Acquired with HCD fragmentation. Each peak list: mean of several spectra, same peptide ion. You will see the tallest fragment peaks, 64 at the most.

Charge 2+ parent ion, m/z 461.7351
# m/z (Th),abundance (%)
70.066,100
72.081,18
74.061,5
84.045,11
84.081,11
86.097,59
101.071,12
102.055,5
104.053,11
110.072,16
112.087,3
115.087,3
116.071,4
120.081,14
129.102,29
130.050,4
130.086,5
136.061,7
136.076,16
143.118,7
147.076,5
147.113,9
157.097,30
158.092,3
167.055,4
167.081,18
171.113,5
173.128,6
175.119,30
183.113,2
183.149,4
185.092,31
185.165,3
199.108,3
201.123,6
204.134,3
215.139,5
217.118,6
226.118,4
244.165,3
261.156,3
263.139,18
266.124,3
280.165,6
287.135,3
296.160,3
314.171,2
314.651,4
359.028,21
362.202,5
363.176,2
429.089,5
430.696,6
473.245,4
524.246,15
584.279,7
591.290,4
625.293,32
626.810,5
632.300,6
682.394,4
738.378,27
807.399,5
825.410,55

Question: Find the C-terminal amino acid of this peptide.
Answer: Arginine (R).

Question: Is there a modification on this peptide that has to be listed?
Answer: Nope.

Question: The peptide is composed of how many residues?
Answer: Its length is 8 residues.

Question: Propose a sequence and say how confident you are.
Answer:
- PSLTGYER: 0.99

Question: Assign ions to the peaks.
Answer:
* 70.066 = imm. P
* 74.061 = imm. T
* 84.045 = imm. E-18
* 86.097 = imm. L/I
* 102.055 = imm. E
* 112.087 = imm. R-17
* 136.076 = imm. Y
* 157.097 = a2
* 158.092 = y1-17
* 167.081 = b2-18
* 173.128 = SL-28 internal
* 175.119 = y1
* 183.113 = SL-18 internal
* 185.092 = b2
* 201.123 = SL internal
* 215.139 = LT internal
* 280.165 = b3-18
* 287.135 = y2-17
* 524.246 = y4
* 625.293 = y5
* 738.378 = y6
* 807.399 = y7-18
* 825.410 = y7

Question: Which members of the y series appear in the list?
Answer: y1, y4, y5, y6 and y7.